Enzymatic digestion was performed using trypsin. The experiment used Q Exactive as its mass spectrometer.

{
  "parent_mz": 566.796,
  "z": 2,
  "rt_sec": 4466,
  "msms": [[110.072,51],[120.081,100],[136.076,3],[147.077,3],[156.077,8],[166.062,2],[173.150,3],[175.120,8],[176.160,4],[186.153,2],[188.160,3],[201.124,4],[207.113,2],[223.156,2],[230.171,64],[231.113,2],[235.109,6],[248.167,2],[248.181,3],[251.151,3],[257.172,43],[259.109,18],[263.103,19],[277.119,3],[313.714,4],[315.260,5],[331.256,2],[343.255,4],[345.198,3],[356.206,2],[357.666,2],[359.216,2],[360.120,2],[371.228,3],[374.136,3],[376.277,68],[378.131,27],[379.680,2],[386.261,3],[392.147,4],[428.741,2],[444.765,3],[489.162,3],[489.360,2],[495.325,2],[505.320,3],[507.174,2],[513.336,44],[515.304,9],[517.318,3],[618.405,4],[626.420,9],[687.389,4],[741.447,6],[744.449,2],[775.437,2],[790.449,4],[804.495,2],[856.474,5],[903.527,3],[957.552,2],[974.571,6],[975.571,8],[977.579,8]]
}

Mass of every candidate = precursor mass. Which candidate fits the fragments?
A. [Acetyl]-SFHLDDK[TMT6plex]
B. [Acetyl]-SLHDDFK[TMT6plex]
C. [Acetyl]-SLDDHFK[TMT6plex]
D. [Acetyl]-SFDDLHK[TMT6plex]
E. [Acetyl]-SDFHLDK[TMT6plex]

[Acetyl]-SFDDLHK[TMT6plex], candidate D. Ion types: b and y; matched: 4 for A, 1 for B, 2 for C, 10 for D and 5 for E.

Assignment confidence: very high, 99%
Peak labels: 120.08 is Imm-F; 376.28 is y1; 230.17 is tag ion; 110.07 is Imm-H; 513.34 is y2; 378.13 is int. FDD; 263.10 is int. FD; 259.11 is b2-H2O; 626.42 is y3; 741.45 is y4; 235.11 is int. FD-CO; 856.47 is y5; 392.15 is b3; 374.14 is b3-H2O; 251.15 is int. LH; 277.12 is b2; 489.16 is b4-H2O; 371.23 is y4²⁺; 495.33 is y2-H2O; 223.16 is int. LH-CO; 428.74 is y5²⁺; 507.17 is b4